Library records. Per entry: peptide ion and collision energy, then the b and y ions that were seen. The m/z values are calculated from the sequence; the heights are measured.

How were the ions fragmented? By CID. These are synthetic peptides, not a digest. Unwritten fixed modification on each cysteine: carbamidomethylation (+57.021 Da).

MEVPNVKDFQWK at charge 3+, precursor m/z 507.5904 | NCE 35
• 147.1128 6 (y1+)
• 167.0997 22 (y2++)
• 261.0904 1270 (b2+)
• 304.6632 5 (y4++)
• 333.1921 51 (y2+)
• 360.1588 279 (b3+)
• 362.1767 9 (y5++)
• 399.7126 5 (b7++)
• 426.2242 59 (y6++)
• 457.2115 59 (b4+)
• 457.2260 59 (b8++)
• 461.2507 17 (y3+)
• 475.7584 44 (y7++)
• 530.7603 8 (b9++)
• 532.7798 112 (y8++)
• 571.2545 31 (b5+)
• 581.3062 4355 (y9++)
• 594.7896 18 (b10++)
• 608.3191 138 (y4+)
• 630.8404 10000 (y10++)
• 670.3229 71 (b6+)
• 687.8292 191 (b11++)
• 695.3617 4026 (y11++)
• 723.3461 268 (y5+)
• 798.4178 3 (b7+)
• 851.4410 85 (y6+)
• 913.4448 1 (b8+)
• 950.5094 23 (y7+)
• 1060.5132 3 (b9+)
• 1064.5524 18 (y8+)
• 1161.6051 28 (y9+)
• 1188.5718 9 (b10+)

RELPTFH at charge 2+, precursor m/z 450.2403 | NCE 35
• 156.0768 4036 (y1+)
• 248.6475 7 (b4++)
• 251.1264 201 (y4++)
• 286.1510 319 (b2+)
• 299.1714 11 (b5++)
• 303.1452 1136 (y2+)
• 307.6685 5 (y5++)
• 372.1898 71 (y6++)
• 372.7056 35 (b6++)
• 399.2350 1030 (b3+)
• 404.1928 152 (y3+)
• 496.2878 149 (b4+)
• 501.2456 887 (y4+)
• 597.3355 2024 (b5+)
• 614.3297 209 (y5+)
• 743.3723 191 (y6+)
• 744.4039 10000 (b6+)

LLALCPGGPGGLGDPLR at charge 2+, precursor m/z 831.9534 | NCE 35
• 288.2030 9 (y2+)
• 298.2125 420 (b3+)
• 385.2558 919 (y3+)
• 411.2966 301 (b4+)
• 441.2456 78 (y9++)
• 469.7563 12 (y10++)
• 498.2671 52 (y11++)
• 500.2827 165 (y4+)
• 546.7935 813 (y12++)
• 557.3042 444 (y5+)
• 571.3272 1304 (b5+)
• 626.8088 1440 (y13++)
• 668.3800 86 (b6+)
• 670.3882 149 (y6+)
• 683.3508 451 (y14++)
• 718.8694 991 (y15++)
• 725.4014 291 (b7+)
• 727.4097 188 (y7+)
• 775.4114 188 (y16++)
• 782.4229 483 (b8+)
• 784.4312 56 (y8+)
• 879.4757 18 (b9+)
• 881.4839 906 (y9+)
• 936.4971 99 (b10+)
• 938.5054 589 (y10+)
• 993.5186 117 (b11+)
• 995.5269 372 (y11+)
• 1092.5796 10000 (y12+)
• 1106.6027 409 (b12+)
• 1163.6241 191 (b13+)
• 1252.6102 2164 (y13+)
• 1278.6511 872 (b14+)
• 1365.6943 270 (y14+)
• 1375.7039 8 (b15+)
• 1436.7314 136 (y15+)
• 1488.7880 154 (b16+)

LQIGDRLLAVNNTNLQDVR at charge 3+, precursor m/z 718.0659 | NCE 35
• 242.1499 1191 (b2+)
• 259.1401 20 (y4++)
• 274.1874 2417 (y2+)
• 342.1954 33 (b6++)
• 355.2340 496 (b3+)
• 372.7036 56 (y6++)
• 389.2143 1100 (y3+)
• 398.7374 145 (b7++)
• 412.2554 77 (b4+)
• 423.2274 203 (y7++)
• 455.2794 541 (b8++)
• 480.2489 182 (y8++)
• 490.7980 1475 (b9++)
• 517.2729 1975 (y4+)
• 527.2824 592 (b5+)
• 537.2703 1355 (y9++)
• 540.3322 2576 (b10++)
• 586.8046 843 (y10++)
• 597.3537 1064 (b11++)
• 622.3231 1344 (y11++)
• 630.3569 1393 (y5+)
• 654.3751 1003 (b12++)
• 678.8651 372 (y12++)
• 683.3835 518 (b6+)
• 704.8990 1827 (b13++)
• 735.4072 117 (y13++)
• 744.3999 2822 (y6+)
• 761.9205 977 (b14++)
• 796.4676 595 (b7+)
• 813.4577 329 (y14++)
• 818.4625 1771 (b15++)
• 845.4476 1937 (y7+)
• 870.9712 267 (y15++)
• 882.4918 1899 (b16++)
• 899.4819 3809 (y16++)
• 909.5516 1816 (b8+)
• 940.0052 3147 (b17++)
• 956.0240 10000 (y17++)
• 959.4905 1638 (y8+)
• 980.5887 2747 (b9+)
• 989.5394 1945 (b18++)
• 1020.0532 138 (y18++)
• 1073.5334 2690 (y9+)
• 1079.6571 2157 (b10+)
• 1172.6018 351 (y10+)
• 1193.7001 495 (b11+)
• 1243.6389 508 (y11+)
• 1307.7430 157 (b12+)
• 1356.7230 10 (y12+)
• 1408.7906 45 (b13+)
• 1522.8336 3 (b14+)
• 1635.9177 3 (b15+)

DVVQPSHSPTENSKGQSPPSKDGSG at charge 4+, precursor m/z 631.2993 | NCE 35
• 215.1026 676 (b2+)
• 232.1110 12 (y5++)
• 314.1711 752 (b3+)
• 324.1534 29 (y7++)
• 335.1198 15 (y4+)
• 372.6798 967 (y8++)
• 382.1903 11 (b7++)
• 382.1913 11 (y12+++)
• 411.2020 3 (y13+++)
• 416.1958 94 (y9++)
• 442.2296 463 (b4+)
• 449.2163 9 (y14+++)
• 463.2147 33 (y5+)
• 474.2327 42 (b9++)
• 480.2251 7 (y10++)
• 492.2305 33 (y15+++)
• 502.9109 18 (b14+++)
• 521.9181 26 (b15+++)
• 524.7565 188 (b10++)
• 525.9130 47 (y16+++)
• 539.2824 82 (b5+)
• 550.2467 122 (y6+)
• 558.2639 200 (y17+++)
• 564.6043 88 (b16+++)
• 572.7833 61 (y12++)
• 587.2746 144 (y18+++)
• 589.2778 214 (b11++)
• 593.6150 442 (b17+++)
• 616.2993 185 (y13++)
• 625.9659 35 (b18+++)
• 646.2993 5 (b12++)
• 647.2995 829 (y7+)
• 658.3168 26 (b19+++)
• 661.9716 67 (y20+++)
• 673.3207 317 (y14++)
• 687.3275 23 (b20+++)
• 689.8153 92 (b13++)
• 694.3225 10000 (y21+++)
• 730.0258 40 (b21+++)
• 737.0087 2367 (y22+++)
• 744.3522 280 (y8+)
• 763.3734 30 (b7+)
• 768.3681 27 (b22+++)
• 770.0315 7998 (y23+++)
• 782.3735 75 (b15++)
• 787.3753 14 (b23+++)
• 788.3659 180 (y16++)
• 803.0543 19 (y24+++)
• 816.3860 35 (b24+++)
• 831.3843 82 (y9+)
• 836.8923 120 (y17++)
• 850.4053 76 (b8+)
• 880.4083 17 (y18++)
• 889.9188 1004 (b17++)
• 938.4452 13 (b18++)
• 992.4537 13 (y20++)
• 1016.4644 4 (y11+)
• 1040.9801 214 (y21++)
• 1048.5059 25 (b10+)
• 1177.5483 15 (b11+)

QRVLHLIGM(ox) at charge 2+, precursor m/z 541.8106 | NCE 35
• 166.0532 1481 (y1+)
• 223.0747 5137 (y2+)
• 249.1634 166 (b4++)
• 285.1670 486 (b2+)
• 317.6928 4287 (b5++)
• 336.1588 3394 (y3+)
• 350.1965 70 (y6++)
• 374.2348 10000 (b6++)
• 384.2354 617 (b3+)
• 399.7307 158 (y7++)
• 430.7769 9121 (b7++)
• 449.2428 3308 (y4+)
• 459.2876 7651 (b8++)
• 497.3195 4343 (b4+)
• 586.3018 3247 (y5+)
• 634.3784 6460 (b5+)
• 699.3858 580 (y6+)
• 747.4624 7134 (b6+)
• 798.4542 604 (y7+)
• 860.5465 8213 (b7+)
• 917.5679 1643 (b8+)
• 954.5554 46 (y8+)

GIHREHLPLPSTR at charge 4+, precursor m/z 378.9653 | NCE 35
• 171.1128 122 (b2+)
• 175.1190 337 (y1+)
• 182.1030 3 (y3++)
• 198.4433 34 (b5+++)
• 230.6293 3381 (y4++)
• 244.1296 44 (b6+++)
• 276.1666 159 (y2+)
• 287.1714 40 (y5++)
• 297.1613 55 (b5++)
• 307.5153 54 (y8+++)
• 308.1717 161 (b3+)
• 314.1752 2603 (b8+++)
• 335.6978 193 (y6++)
• 350.5294 177 (y9+++)
• 351.8699 10000 (b9+++)
• 363.1987 1086 (y3+)
• 365.6908 362 (b6++)
• 384.2209 114 (b10+++)
• 392.2398 62 (y7++)
• 402.5632 65 (y10+++)
• 413.2315 290 (b11+++)
• 422.2328 2930 (b7++)
• 448.2495 190 (y11+++)
• 460.2514 2578 (y4+)
• 464.2728 37 (b4+)
• 470.7592 3447 (b8++)
• 485.9442 85 (y12+++)
• 525.2905 51 (y9++)
• 527.3013 9624 (b9++)
• 573.3355 55 (y5+)
• 575.8276 13 (b10++)
• 593.3154 46 (b5+)
• 603.3411 14 (y10++)
• 619.3436 23 (b11++)
• 670.3882 12 (y6+)
• 730.3743 23 (b6+)
• 843.4584 33 (b7+)

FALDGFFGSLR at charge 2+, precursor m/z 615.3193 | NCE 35
• 175.1190 93 (y1+)
• 219.1128 3098 (b2+)
• 288.2030 620 (y2+)
• 290.1661 15 (y5++)
• 332.1969 1378 (b3+)
• 375.2350 1143 (y3+)
• 392.2110 93 (y7++)
• 432.2565 5400 (y4+)
• 447.2238 3892 (b4+)
• 504.2453 720 (b5+)
• 506.2665 6938 (y9++)
• 541.7851 566 (y10++)
• 579.3250 7949 (y5+)
• 651.3137 2144 (b6+)
• 726.3933 2585 (y6+)
• 783.4148 8994 (y7+)
• 798.3821 1793 (b7+)
• 855.4036 530 (b8+)
• 898.4418 10000 (y8+)
• 942.4356 347 (b9+)
• 1011.5258 7534 (y9+)
• 1055.5197 394 (b10+)
• 1082.5629 683 (y10+)

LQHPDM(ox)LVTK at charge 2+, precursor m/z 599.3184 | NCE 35
• 242.1499 601 (b2+)
• 248.1605 338 (y2+)
• 296.1479 18 (b5++)
• 304.1778 15 (y5++)
• 347.2289 99 (y3+)
• 379.2088 2898 (b3+)
• 410.2177 376 (y7++)
• 426.2076 34 (b7++)
• 460.3130 132 (y4+)
• 475.7419 75 (b8++)
• 476.2616 63 (b4+)
• 478.7471 10000 (y8++)
• 526.2657 66 (b9++)
• 542.7764 145 (y9++)
• 591.2885 1037 (b5+)
• 607.3484 397 (y5+)
• 722.3753 389 (y6+)
• 738.3239 66 (b6+)
• 819.4280 6743 (y7+)
• 851.4080 147 (b7+)
• 950.4764 648 (b8+)
• 956.4870 3030 (y8+)
• 1051.5240 200 (b9+)
• 1084.5455 7 (y9+)